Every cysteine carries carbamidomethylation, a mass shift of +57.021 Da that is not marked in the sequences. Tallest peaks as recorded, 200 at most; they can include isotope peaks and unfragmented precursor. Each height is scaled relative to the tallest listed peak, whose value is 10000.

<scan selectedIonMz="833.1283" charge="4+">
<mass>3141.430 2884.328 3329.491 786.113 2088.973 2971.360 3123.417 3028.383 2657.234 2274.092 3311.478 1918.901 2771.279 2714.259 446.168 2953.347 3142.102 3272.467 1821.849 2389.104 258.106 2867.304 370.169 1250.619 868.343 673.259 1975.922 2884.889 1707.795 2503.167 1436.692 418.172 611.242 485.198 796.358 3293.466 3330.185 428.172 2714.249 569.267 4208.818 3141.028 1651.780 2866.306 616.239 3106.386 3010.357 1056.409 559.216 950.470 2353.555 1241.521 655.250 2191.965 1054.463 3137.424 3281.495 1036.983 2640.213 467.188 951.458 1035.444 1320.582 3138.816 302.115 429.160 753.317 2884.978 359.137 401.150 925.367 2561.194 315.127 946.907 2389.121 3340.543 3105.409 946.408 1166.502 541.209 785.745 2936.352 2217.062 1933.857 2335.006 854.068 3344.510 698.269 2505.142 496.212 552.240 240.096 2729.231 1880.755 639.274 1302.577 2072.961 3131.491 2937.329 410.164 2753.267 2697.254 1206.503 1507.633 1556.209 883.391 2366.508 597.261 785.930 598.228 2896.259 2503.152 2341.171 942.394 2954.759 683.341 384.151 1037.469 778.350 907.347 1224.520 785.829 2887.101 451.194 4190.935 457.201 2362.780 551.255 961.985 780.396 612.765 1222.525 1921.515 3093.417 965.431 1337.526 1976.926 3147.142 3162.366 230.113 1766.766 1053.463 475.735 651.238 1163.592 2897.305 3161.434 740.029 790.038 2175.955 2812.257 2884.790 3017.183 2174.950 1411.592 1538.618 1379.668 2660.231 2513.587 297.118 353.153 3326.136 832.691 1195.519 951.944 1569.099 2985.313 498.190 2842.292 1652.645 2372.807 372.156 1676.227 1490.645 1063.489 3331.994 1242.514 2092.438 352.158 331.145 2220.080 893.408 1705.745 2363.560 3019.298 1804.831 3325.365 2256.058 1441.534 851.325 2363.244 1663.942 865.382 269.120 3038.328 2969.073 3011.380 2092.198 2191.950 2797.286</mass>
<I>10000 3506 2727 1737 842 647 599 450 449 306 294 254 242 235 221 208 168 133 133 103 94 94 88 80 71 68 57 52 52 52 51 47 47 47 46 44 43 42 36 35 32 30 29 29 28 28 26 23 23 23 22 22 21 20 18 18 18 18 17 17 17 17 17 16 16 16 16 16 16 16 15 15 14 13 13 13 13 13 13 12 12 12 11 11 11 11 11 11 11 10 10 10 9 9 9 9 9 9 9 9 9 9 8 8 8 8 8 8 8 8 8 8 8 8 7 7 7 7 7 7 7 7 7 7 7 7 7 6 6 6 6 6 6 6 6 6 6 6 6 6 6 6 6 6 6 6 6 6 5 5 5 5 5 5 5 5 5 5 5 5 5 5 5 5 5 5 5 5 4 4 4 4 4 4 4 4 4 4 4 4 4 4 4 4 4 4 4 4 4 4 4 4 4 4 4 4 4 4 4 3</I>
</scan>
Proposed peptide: GM[Oxidation]PGSP[Oxidation]GGPGNDGKP[Oxidation]GPP[Oxidation]GSQGESGRP[Oxidation]GPP[Oxidation]GPSGPR
Estimated confidence: long shot
Alternatives: GMP[Oxidation]GSP[Oxidation]GGPGNDGKP[Oxidation]GPP[Oxidation]GSQGESGRP[Oxidation]GPPGPSGP[Oxidation]R - long shot
These differ only in where the modification sits.
Observed mass: 3328.484 Da
Matched peaks (best match): y8 (780.396) | y10 (950.470) | y10^2+ (475.735) | y12 (1163.592) | y13 (1250.619) | y14 (1379.668) | y15 (1436.692) | y17 (1651.780) | y19 (1821.849) | y20 (1918.901) | y21 (1975.922) | y22 (2088.973) | y23 (2217.062) | y24 (2274.092) | y25 (2389.104) | y26 (2503.167) | y27^3+ (854.068) | y28 (2657.234) | y29 (2714.259) | y30 (2771.279) | y31 (2884.328) | y32 (2971.360) | y33 (3028.383) | y35 (3272.467) | b3 (302.115) | b4 (359.137) | b5 (446.168) | b6 (559.216) | b7 (616.239) | b8 (673.259) | b12 (1056.409) | b14 (1241.521) | b16 (1411.592) | y19-NH3 (1804.831) | y28-NH3 (2640.213) | y30-H2O (2753.267) | y31-H2O (2866.306) | y31-NH3 (2867.304) | y32-H2O (2953.347) | y33-H2O (3010.357) | b6-H2O (541.209) | b7-CH4SO (552.240) | b7-H2O (598.228) | b8-H2O (655.250) | b17-H2O (1490.645) | b32-H2O (2896.259) | a4 (331.145) | parent (3329.491) | internal PGND (384.151) | internal P[Oxidation]GGPGN (496.212) | internal PGNDGK (569.267) | y21 13C (1976.926) | y33-H2O 13C (3011.380)

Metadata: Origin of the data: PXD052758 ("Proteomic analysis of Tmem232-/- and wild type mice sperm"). Sample species: Mus musculus. Conditions of this sample: material: sperm from caudal epididymis; time: 8 weeks old; multiplexed genotypes: Tmem232 knockout and wild type. For digestion, trypsin was used. The data come from timsTOF Pro. Fragment peaks have been charge-reduced to 1+ wherever their charge could be determined.